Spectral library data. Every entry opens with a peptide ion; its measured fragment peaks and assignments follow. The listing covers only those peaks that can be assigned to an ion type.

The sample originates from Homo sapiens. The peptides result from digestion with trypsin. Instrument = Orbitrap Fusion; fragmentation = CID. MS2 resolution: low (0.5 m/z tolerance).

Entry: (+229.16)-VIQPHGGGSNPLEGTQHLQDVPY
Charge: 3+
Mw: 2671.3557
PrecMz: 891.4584
	'279.1': 0.07 = y2
	'588.8': 0.05 = b10(2+)
	'727.5': 0.08 = b19(3+)
	'758.7': 0.12 = b13(2+)
	'766.0': 0.60 = b20(3+)
	'799.1': 1.00 = b21(3+)
	'831.5': 0.09 = b22(3+)
	'837.5': 0.02 = b15(2+)
	'970.3': 0.02 = b17(2+)
	'1026.7': 0.08 = b18(2+)
	'1148.4': 0.16 = b20(2+)
	'1157.6': 0.03 = y10
	'1198.0': 0.71 = b21(2+)
P(correct): 0.99